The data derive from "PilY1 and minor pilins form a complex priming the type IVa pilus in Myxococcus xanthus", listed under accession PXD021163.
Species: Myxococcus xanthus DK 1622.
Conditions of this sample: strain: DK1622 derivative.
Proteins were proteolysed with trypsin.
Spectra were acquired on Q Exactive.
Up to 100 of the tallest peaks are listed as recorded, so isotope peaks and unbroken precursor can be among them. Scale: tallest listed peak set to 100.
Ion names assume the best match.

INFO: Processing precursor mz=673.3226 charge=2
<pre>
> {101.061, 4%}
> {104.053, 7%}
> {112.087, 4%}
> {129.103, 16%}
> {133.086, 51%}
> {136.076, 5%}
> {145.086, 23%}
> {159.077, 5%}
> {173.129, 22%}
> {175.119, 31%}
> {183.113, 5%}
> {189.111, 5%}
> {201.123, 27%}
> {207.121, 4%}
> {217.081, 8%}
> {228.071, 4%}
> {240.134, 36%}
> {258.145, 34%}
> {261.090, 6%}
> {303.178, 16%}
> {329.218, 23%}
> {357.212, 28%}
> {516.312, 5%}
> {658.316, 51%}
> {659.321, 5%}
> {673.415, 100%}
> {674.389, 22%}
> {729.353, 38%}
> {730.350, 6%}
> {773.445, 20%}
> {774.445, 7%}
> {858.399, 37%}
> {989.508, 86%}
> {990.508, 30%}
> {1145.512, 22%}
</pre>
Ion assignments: y1 +R (175.119) | y2 +Q (303.178) | y5 +PEE (658.316) | y6 +A (729.353) | y7 +E (858.399) | y10 +GVM (1145.512) | b2 +VT (201.123) | b3 +G (258.145) | b4 +V (357.212) | b2-H2O (183.113) | b3-H2O (240.134) | a2 (173.129) | a4 (329.218) | TG internal (159.077) | ME internal (261.090) | imm(M) (104.053) | imm(R-NH3) (112.087) | y5 iso1 (659.321) | y6 iso1 (730.350)
Peptide call: VTGVMEAPEEQR
ID confidence: very strong, 99%
Alternative assignments: none
Mods: none
Formula: C55H92N16O21S
Calculated mass: 1344.6344 Da
Error: -2.8 ppm
Intensity explained: 51%
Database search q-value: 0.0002
Protein: PrkA AAA domain-containing protein (MXAN_4046, Q1D548)
Species: Myxococcus xanthus
Observed mass: 1344.631 Da